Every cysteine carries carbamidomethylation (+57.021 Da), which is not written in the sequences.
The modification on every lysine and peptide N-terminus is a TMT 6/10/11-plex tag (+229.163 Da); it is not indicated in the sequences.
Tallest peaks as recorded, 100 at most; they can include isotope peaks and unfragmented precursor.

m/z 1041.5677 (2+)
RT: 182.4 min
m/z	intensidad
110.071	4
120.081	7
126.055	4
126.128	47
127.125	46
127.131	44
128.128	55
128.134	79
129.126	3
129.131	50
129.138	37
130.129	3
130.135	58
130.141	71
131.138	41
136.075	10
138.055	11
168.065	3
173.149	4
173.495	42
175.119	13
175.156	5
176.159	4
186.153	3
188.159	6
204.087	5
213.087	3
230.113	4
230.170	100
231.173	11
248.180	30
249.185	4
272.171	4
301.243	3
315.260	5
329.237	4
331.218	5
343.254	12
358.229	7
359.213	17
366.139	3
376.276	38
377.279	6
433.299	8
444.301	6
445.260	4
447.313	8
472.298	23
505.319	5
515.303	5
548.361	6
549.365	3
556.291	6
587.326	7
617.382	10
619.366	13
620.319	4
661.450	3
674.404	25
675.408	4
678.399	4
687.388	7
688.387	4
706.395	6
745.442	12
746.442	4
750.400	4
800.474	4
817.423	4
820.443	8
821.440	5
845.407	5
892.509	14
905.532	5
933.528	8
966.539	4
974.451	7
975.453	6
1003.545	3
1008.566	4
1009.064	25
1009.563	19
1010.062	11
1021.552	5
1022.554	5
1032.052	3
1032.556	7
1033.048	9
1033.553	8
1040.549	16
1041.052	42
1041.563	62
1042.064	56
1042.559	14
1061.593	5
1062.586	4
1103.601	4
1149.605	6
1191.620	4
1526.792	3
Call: ELFSNLQEFAGPSGK 99%
PTMs: only the fixed ones
Molecular formula: C89[13C]8H150N20[15N]2O28
Calculated mass: 2081.1199 Da
Error: +0.5 ppm
Share of listed intensity explained: 70%
Backbone bonds with an ion: 13 of 14
Neutral mass: 2081.121 Da
Labelled peaks:
mz,ion
230.170,cleaved tag
128.134,reporter ion
130.141,reporter ion
1041.563,parent++
130.135,reporter ion
1042.064,parent++ isotope
128.128,reporter ion
129.131,reporter ion
126.128,reporter ion
127.125,reporter ion
127.131,reporter ion
131.138,reporter ion
376.276,y1
129.138,reporter ion
674.404,y5
472.298,b2
359.213,b1
892.509,y7
1042.559,parent++ 2nd isotope
619.366,b3
745.442,y6
231.173,cleaved tag isotope
617.382,y4
433.299,y2
820.443,b5
933.528,b6
1032.556,parent-H2O++
120.081,imm(F)
377.279,y1 isotope
706.395,b4
1149.605,y9
444.301,a2
905.532,a6
1021.552,y8
1022.554,y8 isotope
331.218,a1
821.440,b5 isotope
1061.593,b7
675.408,y5 isotope
678.399,a4
746.442,y6 isotope
129.126,reporter ion
1003.545,y8-H2O
130.129,reporter ion

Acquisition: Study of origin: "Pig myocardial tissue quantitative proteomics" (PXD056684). The sample was taken from Sus scrofa domesticus. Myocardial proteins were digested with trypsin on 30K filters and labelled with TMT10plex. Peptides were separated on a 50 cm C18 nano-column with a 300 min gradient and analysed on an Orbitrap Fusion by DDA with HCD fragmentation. Sample conditions: strain: Large White; material: myocardial tissue. Peptides were produced with trypsin as the protease. Spectra were acquired by HCD fragmentation; the instrument was Orbitrap Fusion.